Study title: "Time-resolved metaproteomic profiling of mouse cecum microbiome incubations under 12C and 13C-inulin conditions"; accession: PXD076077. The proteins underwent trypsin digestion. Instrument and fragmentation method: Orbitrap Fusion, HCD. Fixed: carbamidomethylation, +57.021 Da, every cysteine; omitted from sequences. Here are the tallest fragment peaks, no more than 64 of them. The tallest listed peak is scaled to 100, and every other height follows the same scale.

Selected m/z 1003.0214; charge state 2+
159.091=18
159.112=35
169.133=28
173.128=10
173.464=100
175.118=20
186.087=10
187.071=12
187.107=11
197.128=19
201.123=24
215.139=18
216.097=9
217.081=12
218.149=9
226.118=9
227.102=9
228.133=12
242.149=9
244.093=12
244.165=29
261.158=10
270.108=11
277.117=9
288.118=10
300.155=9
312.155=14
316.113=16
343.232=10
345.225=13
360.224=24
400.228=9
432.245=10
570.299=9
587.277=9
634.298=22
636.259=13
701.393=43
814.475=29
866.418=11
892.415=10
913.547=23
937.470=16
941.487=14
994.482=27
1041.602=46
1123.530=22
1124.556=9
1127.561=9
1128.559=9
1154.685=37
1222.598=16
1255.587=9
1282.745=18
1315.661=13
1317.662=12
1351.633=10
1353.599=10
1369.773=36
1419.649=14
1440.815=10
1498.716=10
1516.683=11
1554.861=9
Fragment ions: 175.118 (y1) | 187.071 (b2) | 228.133 (internal LGG) | 270.108 (b3-H2O) | 288.118 (b3) | 300.155 (internal GLE) | 345.225 (y3) | 636.259 (b6) | 701.393 (y7) | 814.475 (y8) | 913.547 (y9) | 1041.602 (y10) | 1154.685 (y11) | 1282.745 (y12) | 1369.773 (y13) | 1440.815 (y14) | 1554.861 (y15)
ID: ADTYNASQIQVLGGLEAVR (99%)
Modified residues: none; Elemental formula: C86H141N25O30; Theoretical neutral mass: 2004.0276 Da; Backbone bonds with an ion: 13 of 18; Measured neutral mass: 2004.028 Da